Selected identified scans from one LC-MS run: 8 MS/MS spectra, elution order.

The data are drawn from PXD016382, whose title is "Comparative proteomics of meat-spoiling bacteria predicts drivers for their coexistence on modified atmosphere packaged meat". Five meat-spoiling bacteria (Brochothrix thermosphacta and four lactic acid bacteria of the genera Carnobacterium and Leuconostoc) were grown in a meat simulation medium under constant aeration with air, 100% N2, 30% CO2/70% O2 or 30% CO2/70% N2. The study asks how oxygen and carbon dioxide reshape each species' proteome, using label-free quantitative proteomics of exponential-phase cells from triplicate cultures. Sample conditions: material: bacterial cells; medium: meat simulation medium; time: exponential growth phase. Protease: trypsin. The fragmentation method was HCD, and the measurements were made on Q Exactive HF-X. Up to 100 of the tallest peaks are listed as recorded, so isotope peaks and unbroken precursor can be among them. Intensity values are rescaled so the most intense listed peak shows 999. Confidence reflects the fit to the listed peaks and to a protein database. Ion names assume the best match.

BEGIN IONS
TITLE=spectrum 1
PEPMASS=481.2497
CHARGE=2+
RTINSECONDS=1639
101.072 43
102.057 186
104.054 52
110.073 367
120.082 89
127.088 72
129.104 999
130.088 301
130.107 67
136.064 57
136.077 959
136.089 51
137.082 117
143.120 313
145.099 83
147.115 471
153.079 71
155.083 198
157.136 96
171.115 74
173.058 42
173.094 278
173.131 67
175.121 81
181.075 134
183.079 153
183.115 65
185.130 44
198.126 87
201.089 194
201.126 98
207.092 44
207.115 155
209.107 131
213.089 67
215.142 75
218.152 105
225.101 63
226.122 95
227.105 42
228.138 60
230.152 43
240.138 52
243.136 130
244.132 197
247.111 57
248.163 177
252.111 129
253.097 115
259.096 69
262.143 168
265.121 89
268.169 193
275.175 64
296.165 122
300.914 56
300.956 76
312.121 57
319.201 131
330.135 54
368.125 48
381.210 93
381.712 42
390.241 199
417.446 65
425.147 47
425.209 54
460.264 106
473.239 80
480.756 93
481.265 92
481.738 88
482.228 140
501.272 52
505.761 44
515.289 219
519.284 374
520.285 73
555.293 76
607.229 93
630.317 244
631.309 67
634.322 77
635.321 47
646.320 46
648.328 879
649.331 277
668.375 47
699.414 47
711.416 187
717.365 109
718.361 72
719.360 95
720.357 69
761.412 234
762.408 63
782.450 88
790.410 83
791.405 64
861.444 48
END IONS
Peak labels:
129.104,y1-H2O
648.328,y6
147.115,y1
519.284,y5
130.088,y1-NH3
173.094,a2
649.331,y6 M+1
630.317,y6-H2O
761.412,y7
390.241,y4
244.132,int AAT
201.089,b2
102.057,a1
248.163,y2
183.079,b2-H2O
319.201,y3
296.165,b3-H2O
226.122,int AAT-H2O
381.210,y7 2+
520.285,y5 M+1
130.107,y1-H2O M+1
762.408,y7 M+1
312.121,int EEA-H2O
425.209,b4-H2O
330.135,int EEA
501.272,y5-H2O
230.152,y2-H2O
381.712,y7 2+ M+1
Proposed sequence: EAIEEAATK, 99%
Modifications: none | Elemental formula: C40H68N10O17 | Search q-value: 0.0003 | Precursor neutral mass: 960.485 Da

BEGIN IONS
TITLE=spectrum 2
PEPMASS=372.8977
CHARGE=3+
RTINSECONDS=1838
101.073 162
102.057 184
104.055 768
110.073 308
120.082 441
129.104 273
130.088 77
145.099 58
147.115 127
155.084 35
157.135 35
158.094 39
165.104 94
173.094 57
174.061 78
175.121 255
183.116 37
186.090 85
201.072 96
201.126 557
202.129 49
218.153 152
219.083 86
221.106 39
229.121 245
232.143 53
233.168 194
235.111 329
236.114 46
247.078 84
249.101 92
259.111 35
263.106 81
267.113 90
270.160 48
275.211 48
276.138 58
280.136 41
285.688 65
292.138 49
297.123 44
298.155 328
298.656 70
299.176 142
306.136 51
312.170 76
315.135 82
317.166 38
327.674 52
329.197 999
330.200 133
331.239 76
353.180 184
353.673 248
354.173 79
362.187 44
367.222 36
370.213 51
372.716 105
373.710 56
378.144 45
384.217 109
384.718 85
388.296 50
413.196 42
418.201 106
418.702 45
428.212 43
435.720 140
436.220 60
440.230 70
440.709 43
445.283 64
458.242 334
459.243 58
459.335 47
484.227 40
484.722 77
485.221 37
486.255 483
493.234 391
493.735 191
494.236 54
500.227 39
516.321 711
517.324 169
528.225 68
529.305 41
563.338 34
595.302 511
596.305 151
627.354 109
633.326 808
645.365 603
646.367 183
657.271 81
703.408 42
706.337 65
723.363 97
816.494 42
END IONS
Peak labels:
129.104,y1-H2O
102.057,imm(E)
330.200,y9 3+
147.115,y1
130.088,y1-NH3
285.688,y5-H2O 2+
388.296,y3
275.211,y2
459.335,y4
703.408,y6
816.494,y7
529.305,b5
367.222,parent-NH3 3+
Proposed sequence: KTALDEALKK, 90%
Modifications: none | Elemental formula: C49H89N13O16 | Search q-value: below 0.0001 | Precursor neutral mass: 1115.671 Da
Likely interfering peptide: MDFQHEPGR (3+, m/z 372.84): y1 175.121, y2 232.143, b2 247.078, y3 329.197, y4 458.242, y5 595.302, y6 723.363

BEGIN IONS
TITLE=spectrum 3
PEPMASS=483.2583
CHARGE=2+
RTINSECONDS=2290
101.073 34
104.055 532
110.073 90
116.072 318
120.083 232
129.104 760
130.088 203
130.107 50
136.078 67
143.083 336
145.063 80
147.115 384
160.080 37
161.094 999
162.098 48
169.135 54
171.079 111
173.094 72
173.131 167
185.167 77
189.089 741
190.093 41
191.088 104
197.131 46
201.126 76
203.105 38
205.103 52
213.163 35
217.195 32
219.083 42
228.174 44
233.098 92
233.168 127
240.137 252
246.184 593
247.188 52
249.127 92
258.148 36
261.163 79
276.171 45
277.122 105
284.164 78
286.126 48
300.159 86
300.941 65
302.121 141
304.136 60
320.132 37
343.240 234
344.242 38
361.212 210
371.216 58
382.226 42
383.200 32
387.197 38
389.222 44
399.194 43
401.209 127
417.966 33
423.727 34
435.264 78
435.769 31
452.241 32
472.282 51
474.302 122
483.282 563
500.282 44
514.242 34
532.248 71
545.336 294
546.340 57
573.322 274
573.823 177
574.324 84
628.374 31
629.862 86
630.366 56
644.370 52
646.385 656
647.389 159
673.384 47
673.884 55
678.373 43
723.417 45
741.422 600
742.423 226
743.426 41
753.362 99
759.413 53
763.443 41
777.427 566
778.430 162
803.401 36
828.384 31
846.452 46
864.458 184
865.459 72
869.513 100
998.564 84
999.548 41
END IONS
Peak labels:
161.094,a2
129.104,y1-H2O
189.089,b2
646.385,y6
246.184,y2
777.427,y7
104.055,imm(M)
147.115,y1
545.336,y5
361.212,y3
130.088,y1-NH3
864.458,y8
778.430,y7 M+1
647.389,y6 M+1
302.121,b3-H2O
401.209,int TAID
474.302,y4
171.079,b2-H2O
191.088,int SM-CO
233.098,int MT
300.159,int AID
865.459,y8 M+1
173.094,int TA
304.136,int MTA
546.340,y5 M+1
759.413,y7-H2O
247.188,y2 M+1
205.103,int MT-CO
130.107,y1-H2O M+1
162.098,a2 M+1
286.126,int MTA-H2O
846.452,y8-H2O
389.222,y7 2+
228.174,y2-H2O
219.083,int SM
190.093,b2 M+1
320.132,b3
423.727,y8-H2O 2+
628.374,y6-H2O
Proposed sequence: TSMTAIDVK, 99%
Modifications: none | Elemental formula: C40H72N10O15S | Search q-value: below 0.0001 | Precursor neutral mass: 964.502 Da

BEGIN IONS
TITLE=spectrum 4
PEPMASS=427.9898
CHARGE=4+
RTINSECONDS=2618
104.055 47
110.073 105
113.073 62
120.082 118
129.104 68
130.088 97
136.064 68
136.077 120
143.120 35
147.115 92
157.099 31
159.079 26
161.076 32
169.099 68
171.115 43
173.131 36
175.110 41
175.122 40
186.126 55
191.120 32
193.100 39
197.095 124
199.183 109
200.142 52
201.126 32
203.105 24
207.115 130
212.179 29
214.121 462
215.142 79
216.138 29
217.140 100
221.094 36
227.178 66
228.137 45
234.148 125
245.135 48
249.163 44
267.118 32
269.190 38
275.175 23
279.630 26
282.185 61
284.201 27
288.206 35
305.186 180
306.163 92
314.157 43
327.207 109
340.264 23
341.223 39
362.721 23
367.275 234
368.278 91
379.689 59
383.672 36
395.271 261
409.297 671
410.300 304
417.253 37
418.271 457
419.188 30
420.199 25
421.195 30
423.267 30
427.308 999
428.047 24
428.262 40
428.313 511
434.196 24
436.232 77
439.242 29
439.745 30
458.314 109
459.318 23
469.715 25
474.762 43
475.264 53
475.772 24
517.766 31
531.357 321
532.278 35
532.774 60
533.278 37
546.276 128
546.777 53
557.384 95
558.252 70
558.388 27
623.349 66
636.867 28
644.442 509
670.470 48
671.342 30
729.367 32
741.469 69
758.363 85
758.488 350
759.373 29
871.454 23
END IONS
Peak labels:
136.077,imm(Y)
458.314,y4
110.073,imm(H)
557.384,y5
670.470,y6
175.110,a2
175.122,y1
288.206,y2
636.867,y12 2+
558.388,y5 M+1
203.105,b2
459.318,y4 M+1
Proposed sequence: TTAYHEAGHALVGLIR, 90%
Modifications: none | Elemental formula: C76H121N23O22 | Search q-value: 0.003 | Precursor neutral mass: 1707.930 Da

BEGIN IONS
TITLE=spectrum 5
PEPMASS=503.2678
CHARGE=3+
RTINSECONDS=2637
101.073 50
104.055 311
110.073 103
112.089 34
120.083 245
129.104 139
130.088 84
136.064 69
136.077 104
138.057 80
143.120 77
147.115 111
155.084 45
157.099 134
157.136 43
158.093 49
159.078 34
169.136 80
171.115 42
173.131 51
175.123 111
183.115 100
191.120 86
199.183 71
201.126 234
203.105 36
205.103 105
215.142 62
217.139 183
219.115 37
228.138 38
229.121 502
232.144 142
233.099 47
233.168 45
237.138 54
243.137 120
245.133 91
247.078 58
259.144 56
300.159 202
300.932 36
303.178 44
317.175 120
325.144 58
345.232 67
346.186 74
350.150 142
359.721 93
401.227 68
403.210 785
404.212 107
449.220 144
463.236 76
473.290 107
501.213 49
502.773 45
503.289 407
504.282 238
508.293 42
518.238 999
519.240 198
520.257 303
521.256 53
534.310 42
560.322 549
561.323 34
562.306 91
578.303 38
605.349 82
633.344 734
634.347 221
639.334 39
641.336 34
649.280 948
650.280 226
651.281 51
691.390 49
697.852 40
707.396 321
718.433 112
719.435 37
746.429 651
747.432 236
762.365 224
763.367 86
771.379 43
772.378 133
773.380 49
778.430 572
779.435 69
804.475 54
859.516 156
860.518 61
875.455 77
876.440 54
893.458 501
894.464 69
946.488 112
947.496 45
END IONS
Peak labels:
518.238,y5
649.280,y6
403.210,y4
633.344,b6
746.429,b7
104.055,imm(M)
520.257,int PDHVA
747.432,b7 M+1
650.280,y6 M+1
762.365,y7
634.347,b6 M+1
519.240,y5 M+1
217.139,int IM-CO
859.516,b8
449.220,int PDHV
350.150,int PDH
232.144,y2
317.175,b6 2+
718.433,a7
946.488,y9
175.123,y1
404.212,y4 M+1
110.073,imm(H)
562.306,b5
245.133,int IM
763.367,y7 M+1
605.349,a6
143.120,int VA-CO
875.455,y8
463.236,b4
346.186,y3
860.518,b8 M+1
247.078,int MD
325.144,y6 2+
237.138,int HV
521.256,int PDHVA M+1
651.281,y6 M+2
158.093,y1-NH3
501.213,y5-NH3
947.496,y9 M+1
534.310,a5
171.115,int VA
697.852,y13 2+
719.435,a7 M+1
112.089,imm(R-NH3)
Proposed sequence: IPDHVAIIMDGNGR, 99%
Modifications: none | Elemental formula: C64H106N20O20S | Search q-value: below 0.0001 | Precursor neutral mass: 1506.782 Da

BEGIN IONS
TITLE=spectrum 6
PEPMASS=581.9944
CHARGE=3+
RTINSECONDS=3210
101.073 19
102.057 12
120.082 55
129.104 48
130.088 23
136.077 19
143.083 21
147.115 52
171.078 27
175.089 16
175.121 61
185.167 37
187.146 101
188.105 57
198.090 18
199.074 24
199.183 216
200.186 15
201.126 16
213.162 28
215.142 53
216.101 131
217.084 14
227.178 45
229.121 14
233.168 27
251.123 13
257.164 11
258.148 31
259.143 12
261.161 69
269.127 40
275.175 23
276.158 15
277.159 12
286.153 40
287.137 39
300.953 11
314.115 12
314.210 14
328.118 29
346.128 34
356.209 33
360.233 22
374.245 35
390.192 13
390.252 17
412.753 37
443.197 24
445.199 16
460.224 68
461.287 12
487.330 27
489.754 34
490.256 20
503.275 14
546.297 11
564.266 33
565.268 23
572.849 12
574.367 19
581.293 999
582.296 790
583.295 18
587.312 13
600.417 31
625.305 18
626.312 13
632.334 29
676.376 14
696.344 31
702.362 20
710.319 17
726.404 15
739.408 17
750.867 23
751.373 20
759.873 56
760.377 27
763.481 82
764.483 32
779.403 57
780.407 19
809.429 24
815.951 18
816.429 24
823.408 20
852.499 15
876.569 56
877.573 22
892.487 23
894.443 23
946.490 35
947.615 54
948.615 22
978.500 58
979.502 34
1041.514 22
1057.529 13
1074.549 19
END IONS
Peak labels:
779.403,y6
120.082,imm(F)
147.115,y1
129.104,y1-H2O
258.148,y2-NH3
632.334,y5
130.088,y1-NH3
275.175,y2
892.487,y7
101.073,imm(Q)
780.407,y6 M+1
815.951,y14 2+
739.408,b7
852.499,b8
726.404,b13-H2O 2+
102.057,imm(E)
257.164,y2-H2O
Proposed sequence: IPEGKDVLLFELDQK, 90%
Modifications: none | Elemental formula: C80H130N18O25 | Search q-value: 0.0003 | Protein: Aldehyde-alcohol dehydrogenase (adhE, A0AB35G039) | Precursor neutral mass: 1742.961 Da
Likely interfering peptide: NTAIYLLINK (2+, m/z 581.85): b2 216.101, y2 261.161, b3 287.137, y3 374.245, y4 487.330, y5 600.417, b6 676.376, y6 763.481, y7 876.569

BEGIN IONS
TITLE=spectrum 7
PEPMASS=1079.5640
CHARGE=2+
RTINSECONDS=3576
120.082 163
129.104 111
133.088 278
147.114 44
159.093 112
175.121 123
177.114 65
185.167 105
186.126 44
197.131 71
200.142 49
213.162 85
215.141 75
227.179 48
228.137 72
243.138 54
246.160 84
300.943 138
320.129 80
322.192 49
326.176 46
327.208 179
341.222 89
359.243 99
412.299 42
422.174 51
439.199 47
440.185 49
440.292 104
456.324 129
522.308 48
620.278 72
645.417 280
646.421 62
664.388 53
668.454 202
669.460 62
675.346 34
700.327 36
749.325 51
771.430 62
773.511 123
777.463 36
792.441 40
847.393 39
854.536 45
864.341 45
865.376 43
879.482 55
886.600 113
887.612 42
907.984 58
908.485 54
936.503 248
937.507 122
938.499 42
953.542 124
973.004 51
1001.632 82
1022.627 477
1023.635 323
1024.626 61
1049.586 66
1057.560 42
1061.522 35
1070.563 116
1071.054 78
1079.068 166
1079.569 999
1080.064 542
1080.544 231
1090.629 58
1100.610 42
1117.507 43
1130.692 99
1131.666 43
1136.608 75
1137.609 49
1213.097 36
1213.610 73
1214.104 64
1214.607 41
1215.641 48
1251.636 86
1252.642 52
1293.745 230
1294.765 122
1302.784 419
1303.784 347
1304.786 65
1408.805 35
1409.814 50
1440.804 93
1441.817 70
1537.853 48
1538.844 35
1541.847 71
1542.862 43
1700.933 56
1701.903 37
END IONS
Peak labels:
1079.569,parent 2+
1080.064,parent 2+ M+1
645.417,y5
1293.745,y10
120.082,imm(F)
175.121,y1
773.511,y6
1070.563,parent-H2O 2+
886.600,y7
1130.692,y9
1440.804,y11
1001.632,y8
215.141,b2
197.131,b2-H2O
1541.847,y12
1441.817,y11 M+1
771.430,y12 2+
646.421,y5 M+1
907.984,y15 2+
908.485,y15 2+ M+1
422.174,int FYE-H2O
440.185,int FYE
322.192,y2
326.176,b3-H2O
1542.862,y12 M+1
847.393,b8-H2O
700.327,b7-H2O
Proposed sequence: LTESGETFYEDIKPLIFR, 90%
Modifications: none | Elemental formula: C100H152N22O31 | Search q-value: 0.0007 | Protein: LysR family transcriptional regulator (KII88_00455, A0AB35FX63) | Precursor neutral mass: 2157.113 Da

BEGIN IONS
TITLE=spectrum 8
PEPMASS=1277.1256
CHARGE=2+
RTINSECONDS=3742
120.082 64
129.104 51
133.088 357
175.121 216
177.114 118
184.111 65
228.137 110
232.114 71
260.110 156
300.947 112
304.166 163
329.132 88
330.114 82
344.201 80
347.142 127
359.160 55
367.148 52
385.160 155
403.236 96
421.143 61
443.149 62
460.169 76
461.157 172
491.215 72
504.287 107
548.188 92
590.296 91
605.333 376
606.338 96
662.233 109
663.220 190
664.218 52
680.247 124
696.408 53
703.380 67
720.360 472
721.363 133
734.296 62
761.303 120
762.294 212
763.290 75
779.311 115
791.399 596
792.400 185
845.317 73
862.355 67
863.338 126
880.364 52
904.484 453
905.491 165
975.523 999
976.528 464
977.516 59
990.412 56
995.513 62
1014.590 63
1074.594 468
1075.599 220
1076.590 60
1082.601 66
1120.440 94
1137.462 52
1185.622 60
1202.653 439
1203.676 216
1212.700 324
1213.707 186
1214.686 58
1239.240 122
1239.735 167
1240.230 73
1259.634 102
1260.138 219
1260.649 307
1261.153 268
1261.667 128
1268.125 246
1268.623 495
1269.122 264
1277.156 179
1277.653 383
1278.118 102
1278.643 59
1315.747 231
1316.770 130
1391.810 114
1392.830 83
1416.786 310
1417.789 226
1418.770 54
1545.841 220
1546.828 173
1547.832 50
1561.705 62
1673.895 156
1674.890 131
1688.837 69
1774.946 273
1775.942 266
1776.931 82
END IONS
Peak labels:
975.523,y9
791.399,y7
1268.623,parent-NH3 2+
720.360,y6
1074.594,y10
976.528,y9 M+1
904.484,y8
1202.653,y11
605.333,y5
1416.786,y13
1774.946,y16
1775.942,y16 M+1
1269.122,parent-NH3 2+ M+1
1268.125,parent-H2O 2+
1315.747,y12
1417.789,y13 M+1
1545.841,y14
1075.599,y10 M+1
175.121,y1
762.294,b7-NH3
663.220,b6-NH3
792.400,y7 M+1
461.157,b4-NH3
905.491,y8 M+1
304.166,y2
1673.895,y15
260.110,b2
721.363,y6 M+1
1674.890,y15 M+1
347.142,b3
863.338,b8-NH3
680.247,b6
761.303,b7-H2O
779.311,b7
228.137,int QV
662.233,b6-H2O
504.287,y4
606.338,y5 M+1
403.236,y3
1120.440,b10-NH3
548.188,b5-NH3
329.132,b3-H2O
330.114,b3-NH3
1776.931,y16 M+2
460.169,b4-H2O
232.114,a2
862.355,b8-H2O
1561.705,b14-NH3
421.143,int SMSD
1185.622,y11-NH3
990.412,b9-H2O
359.160,int TQE
880.364,b8
664.218,b6-NH3 M+1
1137.462,b10
Proposed sequence: QMSMSDVTQETLQVALADTTVER, 99%
Modifications: none | Elemental formula: C104H177N29O41S2 | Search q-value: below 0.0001 | Precursor neutral mass: 2552.237 Da